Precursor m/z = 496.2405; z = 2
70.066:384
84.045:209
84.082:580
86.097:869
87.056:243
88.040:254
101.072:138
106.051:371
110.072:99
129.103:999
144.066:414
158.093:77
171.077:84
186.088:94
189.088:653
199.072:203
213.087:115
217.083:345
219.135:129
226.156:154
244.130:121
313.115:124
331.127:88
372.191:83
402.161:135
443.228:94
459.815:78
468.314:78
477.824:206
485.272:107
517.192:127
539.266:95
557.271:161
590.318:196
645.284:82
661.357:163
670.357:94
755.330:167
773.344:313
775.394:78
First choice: DTNADKQLS
Est. probability: 99%
Alternatives: none
Intensity explained: 67%
Bonds covered: 7 of 8
Residues whose order the peaks leave open: D1-T2
Interpreted peaks:
86.10 → imm. L/I
189.09 → a2
84.08 → imm. K-NH3
106.05 → y1
217.08 → b2
773.34 → b7
88.04 → a1
87.06 → imm. N
84.05 → imm. Q-NH3
199.07 → b2-H2O
590.32 → y5
755.33 → b7-H2O
661.36 → y6
101.07 → imm. Q
402.16 → b4
219.14 → y2
517.19 → b5
313.12 → b3-H2O
244.13 → internal DK
485.27 → internal DKQL
443.23 → internal ADKQ
186.09 → internal NA
331.13 → b3
372.19 → internal DKQ
645.28 → b6
775.39 → y7
158.09 → internal NA-CO

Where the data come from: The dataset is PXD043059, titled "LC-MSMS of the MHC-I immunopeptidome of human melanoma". Derived from Homo sapiens. Sample details: extract: MHC class I immunoprecipitated peptides. The spectra come from peptides that were not subjected to protease digestion. The instrument in this experiment was orbitrap.